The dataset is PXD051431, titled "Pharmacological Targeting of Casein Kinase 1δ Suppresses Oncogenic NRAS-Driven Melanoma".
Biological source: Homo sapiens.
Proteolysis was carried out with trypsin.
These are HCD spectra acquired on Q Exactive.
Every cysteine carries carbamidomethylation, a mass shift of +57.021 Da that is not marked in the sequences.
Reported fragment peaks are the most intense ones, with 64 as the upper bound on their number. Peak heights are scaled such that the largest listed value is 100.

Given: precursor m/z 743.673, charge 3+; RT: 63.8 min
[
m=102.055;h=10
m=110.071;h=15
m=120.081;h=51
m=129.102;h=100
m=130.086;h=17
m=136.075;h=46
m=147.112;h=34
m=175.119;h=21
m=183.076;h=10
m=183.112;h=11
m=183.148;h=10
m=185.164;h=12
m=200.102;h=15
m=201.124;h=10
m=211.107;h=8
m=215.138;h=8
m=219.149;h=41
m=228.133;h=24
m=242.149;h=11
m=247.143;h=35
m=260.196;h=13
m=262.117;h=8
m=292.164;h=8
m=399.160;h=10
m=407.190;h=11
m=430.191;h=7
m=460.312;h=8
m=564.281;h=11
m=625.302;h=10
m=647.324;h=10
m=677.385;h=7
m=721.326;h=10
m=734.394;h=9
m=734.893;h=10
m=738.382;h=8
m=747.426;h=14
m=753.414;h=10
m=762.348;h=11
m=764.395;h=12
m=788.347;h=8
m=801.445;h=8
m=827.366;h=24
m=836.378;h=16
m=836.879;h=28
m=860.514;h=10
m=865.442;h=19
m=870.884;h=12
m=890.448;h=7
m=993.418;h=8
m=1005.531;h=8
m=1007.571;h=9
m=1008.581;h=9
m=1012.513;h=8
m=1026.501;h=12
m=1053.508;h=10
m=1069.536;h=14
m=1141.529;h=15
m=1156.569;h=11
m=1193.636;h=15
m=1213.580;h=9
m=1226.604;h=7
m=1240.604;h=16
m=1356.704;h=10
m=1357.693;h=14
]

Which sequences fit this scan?
LNFNSPDCLDYKDQASWR
Confidence: firm, 99%

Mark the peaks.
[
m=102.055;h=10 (none)
m=110.071;h=15 (none)
m=120.081;h=51 (imm F)
m=129.102;h=100 (none)
m=130.086;h=17 (none)
m=136.075;h=46 (imm Y)
m=147.112;h=34 (none)
m=175.119;h=21 (y1)
m=183.076;h=10 (none)
m=183.112;h=11 (none)
m=183.148;h=10 (none)
m=185.164;h=12 (none)
m=200.102;h=15 (none)
m=201.124;h=10 (none)
m=211.107;h=8 (b2-NH3)
m=215.138;h=8 (none)
m=219.149;h=41 (none)
m=228.133;h=24 (b2)
m=242.149;h=11 (none)
m=247.143;h=35 (none)
m=260.196;h=13 (none)
m=262.117;h=8 (none)
m=292.164;h=8 (none)
m=399.160;h=10 (none)
m=407.190;h=11 (none)
m=430.191;h=7 (none)
m=460.312;h=8 (none)
m=564.281;h=11 (none)
m=625.302;h=10 (none)
m=647.324;h=10 (y5)
m=677.385;h=7 (none)
m=721.326;h=10 (y11^2)
m=734.394;h=9 (none)
m=734.893;h=10 (none)
m=738.382;h=8 (none)
m=747.426;h=14 (none)
m=753.414;h=10 (none)
m=762.348;h=11 (y6)
m=764.395;h=12 (none)
m=788.347;h=8 (b7)
m=801.445;h=8 (none)
m=827.366;h=24 (y13^2)
m=836.378;h=16 (none)
m=836.879;h=28 (none)
m=860.514;h=10 (none)
m=865.442;h=19 (none)
m=870.884;h=12 (y14^2)
m=890.448;h=7 (y7)
m=993.418;h=8 (none)
m=1005.531;h=8 (none)
m=1007.571;h=9 (none)
m=1008.581;h=9 (none)
m=1012.513;h=8 (none)
m=1026.501;h=12 (none)
m=1053.508;h=10 (y8)
m=1069.536;h=14 (none)
m=1141.529;h=15 (none)
m=1156.569;h=11 (none)
m=1193.636;h=15 (none)
m=1213.580;h=9 (none)
m=1226.604;h=7 (none)
m=1240.604;h=16 (none)
m=1356.704;h=10 (none)
m=1357.693;h=14 (none)
]
Likely co-fragmented peptide: KYDAFLASESLIK (2+, m/z 742.90): 147.112 y1 | 260.196 y2 | 292.164 b2 | 407.190 b3 | 460.312 y4 | 738.382 b6 | 747.426 y7 | 1007.571 y9 | 1193.636 y11 | 1356.704 y12